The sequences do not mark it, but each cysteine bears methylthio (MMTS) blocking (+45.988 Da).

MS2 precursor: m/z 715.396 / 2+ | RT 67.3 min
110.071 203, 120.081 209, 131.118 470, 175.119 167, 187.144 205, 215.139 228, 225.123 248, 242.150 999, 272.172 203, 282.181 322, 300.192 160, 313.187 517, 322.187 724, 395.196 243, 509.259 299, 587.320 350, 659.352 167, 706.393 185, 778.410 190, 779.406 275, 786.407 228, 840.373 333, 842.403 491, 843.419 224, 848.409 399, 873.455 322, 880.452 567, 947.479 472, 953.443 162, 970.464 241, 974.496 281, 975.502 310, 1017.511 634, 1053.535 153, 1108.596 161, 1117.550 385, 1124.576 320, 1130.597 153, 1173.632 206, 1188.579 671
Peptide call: ISVIHTLQTDFR, 99%
Mods: none
Chemical formula: C64H104N18O19
Calculated monoisotopic mass: 1428.7725 Da
Cleavages seen: 6 of 11
From protein: SPRY domain-containing protein 4 (Spryd4, Q4FZT8)
Organism: Rattus norvegicus
Precursor neutral mass: 1428.777 Da
Order not fixed by the main ion series: I1-V3, L7-D10
Peaks accounted for: 110.071: imm(H), 120.081: imm(F), 175.119: y1, 282.181: b3-H2O, 300.192: b3, 322.187: y2, 509.259: y8^2+, 706.393: precursor-H2O^2+, 779.406: y6, 880.452: y7, 1017.511: y8, 1108.596: b10, 1130.597: y9
Apparently also in the isolation window: LQAFQGYQVTM(ox)K, 2+, precursor 715.36. Ions: 242.150: b2, 313.187: b3, 395.196: y3, 842.403: y7, 970.464: y8, 1188.579: y10

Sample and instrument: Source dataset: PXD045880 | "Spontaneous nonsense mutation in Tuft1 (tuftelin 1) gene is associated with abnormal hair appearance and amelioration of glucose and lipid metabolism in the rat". Sampled organism(s): Rattus norvegicus. The study asks how a spontaneous nonsense mutation in the Tuft1 gene, found in the BXH6 recombinant inbred rat strain, affects glucose and lipid metabolism. Liver proteomes of four wild-type and four Tuft1 mutant BXH6 rats were compared by label-free DDA proteomics. Recorded for this sample: strain: BXH6 recombinant inbred; material: liver; genotype: Tuft1 nonsense mutant. Digest: trypsin. MS instrument: Orbitrap Exploris 480 | fragmentation: HCD.